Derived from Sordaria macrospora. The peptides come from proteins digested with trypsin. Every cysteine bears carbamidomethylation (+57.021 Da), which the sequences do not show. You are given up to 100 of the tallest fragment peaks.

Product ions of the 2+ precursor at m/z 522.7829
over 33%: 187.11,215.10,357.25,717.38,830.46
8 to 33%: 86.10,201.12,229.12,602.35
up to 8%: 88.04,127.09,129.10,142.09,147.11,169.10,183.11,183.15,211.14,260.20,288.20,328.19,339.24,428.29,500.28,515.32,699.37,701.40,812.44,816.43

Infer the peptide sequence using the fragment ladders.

A neutral mass of 1043.551 Da follows from the precursor at m/z 522.7829 with charge 2+.

y series from the C-terminal end, starting value H2O + H+ (19.018):
y1 147.11: +128.09 = K
y2 260.20: +113.09 = L/I
y3 357.25: +97.05 = P
y4 428.29: +71.04 = A
y5 515.32: +87.03 = S
y6 602.35: +87.03 = S
y7 717.38: +115.03 = D
y8 830.46: +113.08 = L/I
Remaining mass between the last y ion and MH+: 214.10 = tentatively D + V, order unknown

b fragments, read from the N-terminus, starting with one proton (1.007):
b2 215.10: +214.09 = tentatively D + V, order unknown
b3 328.19: +113.09 = L/I

What the steps support is (214.09 Da)LDSSAPLK; they leave the rest open. Leu and Ile weigh the same, so both are written L.

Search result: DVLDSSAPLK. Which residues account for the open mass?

Gap 214.09 -> DV (214.095)
Its calculated mass is 1043.550 Da, and the precursor gives 1043.551.

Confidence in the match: 99%
Assigned peaks:
y_1 +K: 147.11
y_2 +L: 260.20
y_3 +P: 357.25
y_4 +A: 428.29
y_5 +S: 515.32
y_6 +S: 602.35
y_7 +D: 717.38
y_8 +L: 830.46
b_2 +DV: 215.10
b_3 +L: 328.19
y_1-H2O: 129.10
y_3-H2O: 339.24
y_7-H2O: 699.37
a_1: 88.04
a_2: 187.11
int(AP): 169.10
int(PL-CO): 183.15
int(LD-CO): 201.12
int(PL): 211.14
int(LD): 229.12
Imm-L/I: 86.10